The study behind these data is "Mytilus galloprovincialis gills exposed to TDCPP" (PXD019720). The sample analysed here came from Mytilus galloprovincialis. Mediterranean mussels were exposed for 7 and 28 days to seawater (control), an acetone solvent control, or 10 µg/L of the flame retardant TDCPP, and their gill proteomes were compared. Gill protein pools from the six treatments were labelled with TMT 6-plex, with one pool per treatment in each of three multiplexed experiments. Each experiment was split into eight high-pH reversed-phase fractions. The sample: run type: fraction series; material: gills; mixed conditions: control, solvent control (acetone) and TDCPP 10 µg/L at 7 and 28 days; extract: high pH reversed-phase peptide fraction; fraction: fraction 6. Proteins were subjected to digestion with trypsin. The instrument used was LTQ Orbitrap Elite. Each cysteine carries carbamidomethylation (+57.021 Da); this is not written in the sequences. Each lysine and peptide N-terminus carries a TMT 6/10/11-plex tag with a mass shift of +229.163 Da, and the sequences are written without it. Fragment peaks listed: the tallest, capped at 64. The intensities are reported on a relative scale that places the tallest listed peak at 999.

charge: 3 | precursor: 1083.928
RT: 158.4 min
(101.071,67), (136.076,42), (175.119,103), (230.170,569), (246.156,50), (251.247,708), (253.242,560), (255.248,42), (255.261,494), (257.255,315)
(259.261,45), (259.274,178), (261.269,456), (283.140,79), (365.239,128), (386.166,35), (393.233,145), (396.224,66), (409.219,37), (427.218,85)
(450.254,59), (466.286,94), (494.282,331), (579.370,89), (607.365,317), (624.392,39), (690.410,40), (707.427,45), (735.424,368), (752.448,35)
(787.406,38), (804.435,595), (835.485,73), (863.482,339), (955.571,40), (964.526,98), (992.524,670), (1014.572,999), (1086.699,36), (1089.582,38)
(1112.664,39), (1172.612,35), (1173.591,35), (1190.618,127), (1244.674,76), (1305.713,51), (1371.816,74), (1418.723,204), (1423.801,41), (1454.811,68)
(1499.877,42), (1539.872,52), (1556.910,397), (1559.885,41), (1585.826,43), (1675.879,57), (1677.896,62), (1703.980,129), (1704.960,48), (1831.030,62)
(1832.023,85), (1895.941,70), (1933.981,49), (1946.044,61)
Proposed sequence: YTLQQEPTLDQFGQKPIPANIYAR
Confidence in the match: almost certain, 99%
Formula: C143[13C]8H235N35[15N]2O42
Bonds covered: 17 of 23
Observed mass: 3248.762 Da
Identified fragments: imm Q 101.071, imm Y 136.076, y1 175.119, tag ion 230.170, y2 246.156, int(PAN) 283.140, a1 365.239, int(QQE) 386.166, b1 393.233, int(IPAN) 396.224, y3 409.219, int(PTLD) 427.218, a2 466.286, b2 494.282, a3 579.370, b3 607.365, int(FGQK) 690.410, a4 707.427, b4 735.424, y7-17 787.406, y7 804.435, a5 835.485, b5 863.482, a6 964.526, b6 992.524, y9 1014.572, b7 1089.582, b8-18 1172.612, b8-17 1173.591, b8 1190.618, b10 1418.723, y11 1499.877, y12-17 1539.872, y12 1556.910, y13 1703.980, y14 1832.023